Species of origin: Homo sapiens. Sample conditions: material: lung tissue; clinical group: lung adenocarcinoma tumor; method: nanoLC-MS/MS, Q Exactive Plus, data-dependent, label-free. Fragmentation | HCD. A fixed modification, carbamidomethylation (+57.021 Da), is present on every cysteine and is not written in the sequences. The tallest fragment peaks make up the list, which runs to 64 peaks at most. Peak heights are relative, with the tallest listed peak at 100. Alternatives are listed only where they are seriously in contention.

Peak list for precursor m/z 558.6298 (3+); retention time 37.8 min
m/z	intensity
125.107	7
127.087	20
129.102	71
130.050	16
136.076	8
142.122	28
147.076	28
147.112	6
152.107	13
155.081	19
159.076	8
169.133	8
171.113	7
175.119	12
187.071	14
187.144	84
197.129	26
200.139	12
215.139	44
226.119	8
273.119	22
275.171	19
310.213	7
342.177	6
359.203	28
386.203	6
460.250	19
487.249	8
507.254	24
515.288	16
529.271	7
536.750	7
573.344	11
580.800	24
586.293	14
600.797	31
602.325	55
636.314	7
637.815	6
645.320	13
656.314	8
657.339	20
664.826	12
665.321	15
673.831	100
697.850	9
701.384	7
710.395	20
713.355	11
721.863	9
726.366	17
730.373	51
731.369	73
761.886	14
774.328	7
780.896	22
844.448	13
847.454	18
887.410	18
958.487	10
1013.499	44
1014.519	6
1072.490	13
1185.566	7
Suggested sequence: LTIGEGQQHHLGGAKQ, near certain, 99%
PTMs: none
Chemical formula: C71H116N24O23
Monoisotopic mass: 1672.8645 Da
Precursor mass error: +1.8 ppm
Share of listed intensity explained: 46%
Bonds covered: 10 of 15
Source protein: Fibrinogen gamma chain (FGG, P02679)
Location: 418-433
Species: Homo sapiens
Annotation:
| m/z | ion |
|---|---|
| 130.050 | y1-NH3 |
| 147.076 | y1 |
| 159.076 | internal GE-CO |
| 171.113 | internal IG |
| 187.071 | internal GE |
| 187.144 | a2 |
| 197.129 | b2-H2O |
| 200.139 | internal AK |
| 215.139 | b2 |
| 275.171 | y2 |
| 310.213 | b3-H2O |
| 386.203 | y4-NH3 |
| 460.250 | y5 |
| 487.249 | y14(3+) |
| 580.800 | y11(2+) |
| 636.314 | y12-H2O(2+) |
| 645.320 | y12(2+) |
| 664.826 | y13-H2O(2+) |
| 665.321 | y13-NH3(2+) |
| 673.831 | y13(2+) |
| 710.395 | y7 |
| 721.863 | y14-NH3(2+) |
| 730.373 | y14(2+) |
| 780.896 | y15(2+) |
| 847.454 | y8 |
| 958.487 | y9-NH3 |